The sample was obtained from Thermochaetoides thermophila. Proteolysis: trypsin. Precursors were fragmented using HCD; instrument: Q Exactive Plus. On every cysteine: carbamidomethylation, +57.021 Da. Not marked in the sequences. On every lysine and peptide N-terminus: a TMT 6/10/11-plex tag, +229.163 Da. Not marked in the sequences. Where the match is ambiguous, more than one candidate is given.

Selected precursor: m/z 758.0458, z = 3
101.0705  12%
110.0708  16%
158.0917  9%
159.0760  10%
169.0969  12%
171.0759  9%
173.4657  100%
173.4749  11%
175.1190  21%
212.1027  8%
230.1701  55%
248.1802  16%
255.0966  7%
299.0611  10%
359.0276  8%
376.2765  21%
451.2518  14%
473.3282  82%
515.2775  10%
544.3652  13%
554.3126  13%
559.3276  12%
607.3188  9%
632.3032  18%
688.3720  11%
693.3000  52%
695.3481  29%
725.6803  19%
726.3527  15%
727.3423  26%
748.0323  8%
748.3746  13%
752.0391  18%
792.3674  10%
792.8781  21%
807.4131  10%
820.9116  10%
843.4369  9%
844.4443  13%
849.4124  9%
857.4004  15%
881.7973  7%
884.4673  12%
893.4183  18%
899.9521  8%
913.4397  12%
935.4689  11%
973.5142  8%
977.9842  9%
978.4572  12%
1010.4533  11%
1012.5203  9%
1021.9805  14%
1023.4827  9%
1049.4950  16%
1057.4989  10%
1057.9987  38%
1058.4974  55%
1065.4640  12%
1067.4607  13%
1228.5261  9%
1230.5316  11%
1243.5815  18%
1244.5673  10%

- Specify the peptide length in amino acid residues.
  20 residues in total.

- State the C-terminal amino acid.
  That is arginine (R).

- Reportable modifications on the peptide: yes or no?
  The answer is no.

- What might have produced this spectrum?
  SLEEGRQPSPSNEGQAGSGR
Match confidence: 0.99
Not ruled out: none close

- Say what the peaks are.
  - 101.0705: Q immonium
- 158.0917: y1-NH3
- 175.1190: y1
- 230.1701: tag ion
- 451.2518: b6²⁺
- 515.2775: b7²⁺
- 559.3276: b3
- 607.3188: b9²⁺
- 632.3032: y7
- 688.3720: b4
- 752.0391: prec-H2O³⁺
- 792.8781: y16²⁺
- 820.9116: b13²⁺
- 849.4124: b14²⁺
- 857.4004: y17²⁺
- 884.4673: b6-NH3
- 913.4397: b15²⁺
- 978.4572: y19²⁺
- 1012.5203: b7-NH3
- 1049.4950: b19²⁺
- 1243.5815: y13

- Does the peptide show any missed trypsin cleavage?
  missed=1; after R6.

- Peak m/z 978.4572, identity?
  m/z 978.4572, ion y19²⁺, the last 19 residues (LEEGRQPSPSNEGQAGSGR), charge 2+.